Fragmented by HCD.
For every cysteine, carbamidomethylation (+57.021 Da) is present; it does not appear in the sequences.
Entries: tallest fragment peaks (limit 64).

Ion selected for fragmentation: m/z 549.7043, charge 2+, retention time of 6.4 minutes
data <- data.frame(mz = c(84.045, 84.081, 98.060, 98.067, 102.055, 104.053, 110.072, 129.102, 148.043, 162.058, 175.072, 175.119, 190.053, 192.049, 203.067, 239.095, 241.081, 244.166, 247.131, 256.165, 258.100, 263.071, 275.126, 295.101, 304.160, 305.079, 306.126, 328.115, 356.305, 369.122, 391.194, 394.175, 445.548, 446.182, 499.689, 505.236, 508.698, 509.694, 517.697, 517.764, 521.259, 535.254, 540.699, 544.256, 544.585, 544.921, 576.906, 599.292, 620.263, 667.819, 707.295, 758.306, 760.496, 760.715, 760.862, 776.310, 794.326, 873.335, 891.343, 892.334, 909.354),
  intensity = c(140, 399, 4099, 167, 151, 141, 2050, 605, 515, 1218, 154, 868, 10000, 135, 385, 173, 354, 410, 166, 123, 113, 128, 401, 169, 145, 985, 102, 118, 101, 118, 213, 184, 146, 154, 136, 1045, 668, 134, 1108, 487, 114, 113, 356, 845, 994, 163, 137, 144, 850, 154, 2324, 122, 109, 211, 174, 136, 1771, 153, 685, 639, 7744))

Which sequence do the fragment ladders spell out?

A neutral mass of 1097.394 Da follows from the precursor at m/z 549.7043 with charge 2+.

Here is the y series, read from the C-terminus and starting from water plus a proton (19.018):
y1 175.119: +156.101 = R
y2 304.160: +129.041 = E
y3 391.194: +87.034 = S
y4 505.236: +114.042 = N
y5 620.263: +115.027 = D
y6 707.295: +87.032 = S
y7 794.326: +87.031 = S
y8 909.354: +115.028 = D
Step from the last y ion to MH+: 189.05 = M(+15.99) with the terminal +42.01

Beginning at a proton (1.007), read the b ions from the N-terminus:
b1 190.053: +189.046 = M(+15.99) with the terminal +42.01
b2 305.079: +115.026 = D

Matched peptide: (+42.01)-M(+15.99)DSSDNSER. Calculated mass: 1097.393 Da.

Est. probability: 0.99
Ions assigned:
y1 175.119
y2 304.160
y3 391.194
y4 505.236
y5 620.263
y6 707.295
y7 794.326
y8 909.354
b1 190.053
b2 305.079
y7-18 776.310
y8-18 891.343
y8-17 892.334
b2-64 241.081
b3-64 328.115
a1 162.058
precursor-18^2+ 540.699
internal SS 175.072
internal DS 203.067
E-18 immonium 84.045
E immonium 102.055
M immonium 104.053